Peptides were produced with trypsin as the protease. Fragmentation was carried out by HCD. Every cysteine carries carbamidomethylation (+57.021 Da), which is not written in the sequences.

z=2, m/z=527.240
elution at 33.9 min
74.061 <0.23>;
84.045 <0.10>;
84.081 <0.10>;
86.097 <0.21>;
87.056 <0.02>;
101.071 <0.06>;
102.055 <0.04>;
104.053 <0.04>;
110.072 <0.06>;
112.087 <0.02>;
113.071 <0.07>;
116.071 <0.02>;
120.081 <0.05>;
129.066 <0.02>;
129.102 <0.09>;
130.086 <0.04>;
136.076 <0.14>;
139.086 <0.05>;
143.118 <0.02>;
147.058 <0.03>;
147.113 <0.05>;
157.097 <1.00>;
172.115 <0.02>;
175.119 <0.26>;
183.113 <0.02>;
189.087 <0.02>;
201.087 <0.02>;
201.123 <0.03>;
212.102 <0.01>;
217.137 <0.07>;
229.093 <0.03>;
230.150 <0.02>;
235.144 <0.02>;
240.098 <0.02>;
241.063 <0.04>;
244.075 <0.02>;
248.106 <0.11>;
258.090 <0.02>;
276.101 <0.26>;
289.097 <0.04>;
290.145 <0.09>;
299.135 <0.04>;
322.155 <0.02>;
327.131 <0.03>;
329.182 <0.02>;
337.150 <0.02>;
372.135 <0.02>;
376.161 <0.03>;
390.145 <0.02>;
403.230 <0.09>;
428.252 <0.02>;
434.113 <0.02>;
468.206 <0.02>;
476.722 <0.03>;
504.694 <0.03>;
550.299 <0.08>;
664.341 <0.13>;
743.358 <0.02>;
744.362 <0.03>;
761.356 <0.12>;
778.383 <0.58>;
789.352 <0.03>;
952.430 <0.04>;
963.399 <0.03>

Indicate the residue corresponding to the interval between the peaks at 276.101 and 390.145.
That is a gap of 114.044, so it matches asparagine (N) (residue mass 114.043).

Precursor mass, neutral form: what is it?
Result 1052.465 Da; calc: (m/z − 1.00728) × 2.

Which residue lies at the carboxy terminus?
The residue is arginine (R).

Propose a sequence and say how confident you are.
[Carbamyl]-TMNNFLDR
P(correct): 90%

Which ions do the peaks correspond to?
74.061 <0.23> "imm(T)";
84.045 <0.10> "unknown";
84.081 <0.10> "unknown";
86.097 <0.21> "imm(L/I)";
87.056 <0.02> "imm(N)";
101.071 <0.06> "unknown";
102.055 <0.04> "unknown";
104.053 <0.04> "imm(M)";
110.072 <0.06> "unknown";
112.087 <0.02> "imm(R-NH3)";
113.071 <0.07> "unknown";
116.071 <0.02> "unknown";
120.081 <0.05> "imm(F)";
129.066 <0.02> "unknown";
129.102 <0.09> "unknown";
130.086 <0.04> "unknown";
136.076 <0.14> "unknown";
139.086 <0.05> "unknown";
143.118 <0.02> "unknown";
147.058 <0.03> "unknown";
147.113 <0.05> "unknown";
157.097 <1.00> "unknown";
172.115 <0.02> "unknown";
175.119 <0.26> "y1";
183.113 <0.02> "unknown";
189.087 <0.02> "unknown";
201.087 <0.02> "unknown";
201.123 <0.03> "unknown";
212.102 <0.01> "unknown";
217.137 <0.07> "unknown";
229.093 <0.03> "NN internal";
230.150 <0.02> "unknown";
235.144 <0.02> "unknown";
240.098 <0.02> "unknown";
241.063 <0.04> "unknown";
244.075 <0.02> "unknown";
248.106 <0.11> "a2";
258.090 <0.02> "b2-H2O";
276.101 <0.26> "b2";
289.097 <0.04> "unknown";
290.145 <0.09> "y2";
299.135 <0.04> "unknown";
322.155 <0.02> "unknown";
327.131 <0.03> "unknown";
329.182 <0.02> "unknown";
337.150 <0.02> "unknown";
372.135 <0.02> "b3-H2O";
376.161 <0.03> "NNF internal";
390.145 <0.02> "b3";
403.230 <0.09> "y3";
428.252 <0.02> "unknown";
434.113 <0.02> "unknown";
468.206 <0.02> "unknown";
476.722 <0.03> "unknown";
504.694 <0.03> "unknown";
550.299 <0.08> "y4";
664.341 <0.13> "y5";
743.358 <0.02> "unknown";
744.362 <0.03> "unknown";
761.356 <0.12> "y6-NH3";
778.383 <0.58> "y6";
789.352 <0.03> "unknown";
952.430 <0.04> "unknown";
963.399 <0.03> "unknown"

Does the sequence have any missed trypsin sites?
No.